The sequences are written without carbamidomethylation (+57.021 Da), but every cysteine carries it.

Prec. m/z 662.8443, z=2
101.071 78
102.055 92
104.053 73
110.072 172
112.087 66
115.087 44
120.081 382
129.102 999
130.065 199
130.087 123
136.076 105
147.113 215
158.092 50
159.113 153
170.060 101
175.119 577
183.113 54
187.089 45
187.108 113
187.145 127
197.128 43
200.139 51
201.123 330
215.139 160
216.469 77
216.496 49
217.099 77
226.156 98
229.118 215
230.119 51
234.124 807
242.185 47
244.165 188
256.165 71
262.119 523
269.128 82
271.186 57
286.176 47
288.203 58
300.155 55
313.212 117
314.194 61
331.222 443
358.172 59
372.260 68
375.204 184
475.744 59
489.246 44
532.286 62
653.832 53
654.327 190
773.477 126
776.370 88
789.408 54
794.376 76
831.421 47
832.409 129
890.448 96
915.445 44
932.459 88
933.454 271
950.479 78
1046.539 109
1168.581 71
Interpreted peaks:
  101.071 Q immonium
  112.087 R-NH3 immonium
  120.081 F immonium
  158.092 y_1-NH3
  175.119 y_1
  187.145 internal-IT-CO
  197.128 internal-IT-H2O
  215.139 internal-IT
  234.124 a_2
  262.119 b_2
  313.212 y_2-H2O
  314.194 y_2-NH3
  331.222 y_2
  358.172 b_3-NH3
  375.204 b_3
  475.744 y_8++
  532.286 y_9++
  653.832 precursor-H2O++
  654.327 precursor-NH3++
  831.421 y_7-H2O
  832.409 y_7-NH3
  933.454 y_8-NH3
  950.479 y_8
  1046.539 y_9-NH3
Peptide: NFITGAQFDRR (prob. 90%)
Modified residues: none | Elemental formula: C58H89N19O17 | Calculated monoisotopic mass: 1323.6684 Da | Bond coverage: 4 of 10 | Protein: orotate phosphoribosyltransferase (EmuJ_000392000, A0A068XWX7) | Residues: 209-219 | Taxon: Echinococcus multilocularis

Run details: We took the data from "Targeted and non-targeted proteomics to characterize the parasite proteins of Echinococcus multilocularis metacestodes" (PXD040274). The sample analysed here came from Echinococcus multilocularis. Recorded for this sample: material: metacestode vesicle tissue; method: nanoLC C18, Q Exactive, data-dependent label-free. Cleaved with trypsin. For these spectra the fragmentation method was HCD.